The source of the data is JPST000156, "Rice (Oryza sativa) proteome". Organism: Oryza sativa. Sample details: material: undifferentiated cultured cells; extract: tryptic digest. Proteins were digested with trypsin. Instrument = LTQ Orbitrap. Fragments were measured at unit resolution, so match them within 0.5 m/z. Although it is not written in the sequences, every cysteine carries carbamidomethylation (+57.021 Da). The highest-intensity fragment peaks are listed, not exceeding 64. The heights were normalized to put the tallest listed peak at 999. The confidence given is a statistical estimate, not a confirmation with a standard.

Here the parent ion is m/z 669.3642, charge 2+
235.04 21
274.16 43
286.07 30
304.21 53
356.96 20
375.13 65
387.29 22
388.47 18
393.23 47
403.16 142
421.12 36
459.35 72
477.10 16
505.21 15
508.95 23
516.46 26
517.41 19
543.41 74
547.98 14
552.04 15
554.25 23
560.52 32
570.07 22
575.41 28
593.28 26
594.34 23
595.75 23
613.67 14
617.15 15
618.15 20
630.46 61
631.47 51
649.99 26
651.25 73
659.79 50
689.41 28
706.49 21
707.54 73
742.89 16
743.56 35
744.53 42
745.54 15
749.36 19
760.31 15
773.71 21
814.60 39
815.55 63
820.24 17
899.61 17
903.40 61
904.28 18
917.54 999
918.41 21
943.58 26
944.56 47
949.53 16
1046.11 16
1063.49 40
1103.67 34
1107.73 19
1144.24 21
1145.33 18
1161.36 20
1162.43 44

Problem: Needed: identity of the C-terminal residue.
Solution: R (arginine).

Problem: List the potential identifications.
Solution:
  FSSVPLFNTAVR, probability 0.99

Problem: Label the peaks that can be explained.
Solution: y2 274.16, y5 560.52, y6 707.54, y8 917.54, y8^2 459.35, y9^2 508.95, y10 1103.67, b2 235.04, b4 421.12, y6-H2O 689.41, b3-H2O 304.21, b4-H2O 403.16, a4 393.23, y8 M+1 918.41